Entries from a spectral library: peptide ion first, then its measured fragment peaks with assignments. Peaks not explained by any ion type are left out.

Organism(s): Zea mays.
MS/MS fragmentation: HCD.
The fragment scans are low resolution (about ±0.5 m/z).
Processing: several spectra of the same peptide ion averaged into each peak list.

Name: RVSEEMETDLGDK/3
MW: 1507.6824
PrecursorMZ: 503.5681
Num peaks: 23
147.10 26 y1
245.16 22 y2-NH3
262.21 12 y2
319.23 26 y3
343.22 10 b3
432.33 39 y4
433.29 8 y4 isotope
444.34 13 a4
472.35 44 b4
473.34 11 b4 isotope
547.30 16 y5
573.40 35 a5
583.37 9 b5-H2O
601.37 100 b5
602.37 35 b5 isotope
648.45 40 y6
649.43 13 y6 isotope
732.43 26 b6
733.51 9 b6 isotope
759.42 18 y7-H2O
777.47 25 y7
778.41 12 y7 isotope
861.49 8 b7
Confidence: near certain, 99%

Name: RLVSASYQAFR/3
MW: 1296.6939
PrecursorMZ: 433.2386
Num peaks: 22
305.32 24 y2-NH3
341.39 14 a3
369.41 20 b3
376.35 10 y3-NH3
393.37 98 y3
438.41 35 b4-H2O
456.45 38 b4
457.45 9 b4 isotope
510.45 7 b5-NH3
521.42 98 y4
527.47 100 b5
528.46 22 b5 isotope
596.47 85 b6-H2O
597.45 24 b6-H2O isotope
614.47 91 b6
615.45 24 b6 isotope
667.48 8 y5-NH3
684.45 31 y5
685.46 10 y5 isotope
771.51 18 y6
772.49 6 y6 isotope
777.53 14 b7
Confidence: near certain, 99%

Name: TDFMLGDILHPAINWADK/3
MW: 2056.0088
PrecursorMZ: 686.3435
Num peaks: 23
147.12 9 y1
159.15 9 imm. W
189.13 17 a2
217.13 43 b2
262.18 15 y2
333.20 8 y3
364.22 38 b3
519.31 10 y4
526.37 14 y9 2+
633.45 12 y5
725.64 28 y13 2+
746.48 9 y6
780.54 7 b7
781.93 24 y14 2+
817.50 13 y7
847.67 14 y15 2+
914.57 100 y8
915.55 32 y8 isotope
921.26 12 y16 2+
1033.56 12 y9-H2O
1051.66 27 y9
1052.65 9 y9 isotope
1164.71 11 y10
Confidence: near certain, 99%